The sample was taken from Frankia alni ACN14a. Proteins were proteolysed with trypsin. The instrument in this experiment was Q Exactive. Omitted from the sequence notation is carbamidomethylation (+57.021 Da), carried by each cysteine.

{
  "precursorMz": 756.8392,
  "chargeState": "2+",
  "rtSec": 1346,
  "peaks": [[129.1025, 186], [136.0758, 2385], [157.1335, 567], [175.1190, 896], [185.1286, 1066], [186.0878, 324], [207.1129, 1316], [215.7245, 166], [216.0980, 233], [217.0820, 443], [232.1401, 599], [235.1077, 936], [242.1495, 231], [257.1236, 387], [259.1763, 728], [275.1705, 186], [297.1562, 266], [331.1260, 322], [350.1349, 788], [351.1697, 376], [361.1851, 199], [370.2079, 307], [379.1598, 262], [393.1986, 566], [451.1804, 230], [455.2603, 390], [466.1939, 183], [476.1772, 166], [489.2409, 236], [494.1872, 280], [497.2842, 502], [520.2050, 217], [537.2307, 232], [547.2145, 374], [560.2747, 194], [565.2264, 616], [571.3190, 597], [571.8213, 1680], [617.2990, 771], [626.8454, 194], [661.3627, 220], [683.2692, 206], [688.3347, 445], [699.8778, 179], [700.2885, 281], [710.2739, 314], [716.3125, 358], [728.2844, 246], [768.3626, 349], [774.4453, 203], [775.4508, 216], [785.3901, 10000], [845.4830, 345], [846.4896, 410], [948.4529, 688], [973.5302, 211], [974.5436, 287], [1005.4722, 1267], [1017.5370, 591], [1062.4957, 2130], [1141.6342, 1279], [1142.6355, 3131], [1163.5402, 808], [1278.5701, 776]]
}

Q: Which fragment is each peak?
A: {"175.1190": "y1+ +R", "232.1401": "y2+ +G", "361.1851": "y3+ +E", "489.2409": "y4+ +Q", "560.2747": "y5+ +A", "617.2990": "y6+ +G", "688.3347": "y7+ +A", "785.3901": "y8+ +P", "393.1986": "y8++", "948.4529": "y9+ +Y", "1005.4722": "y10+ +G", "1062.4957": "y11+ +G", "1163.5402": "y12+ +T", "1278.5701": "y13+ +D", "235.1077": "b2+ +YA", "350.1349": "b3+ +D", "451.1804": "b4+ +T", "565.2264": "b6+ +GG", "728.2844": "b7+ +Y", "768.3626": "y8-NH3+", "547.2145": "b6-H2O+", "710.2739": "b7-H2O+", "207.1129": "a2+", "537.2307": "a6+", "700.2885": "a7+", "216.0980": "internal TGG", "217.0820": "internal DT", "257.1236": "internal GAQ", "297.1562": "internal PAGA", "331.1260": "internal DTGG", "379.1598": "internal TGGY", "136.0758": "Y immonium"}

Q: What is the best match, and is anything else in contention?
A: YADTGGYPAGAQEGR (very high)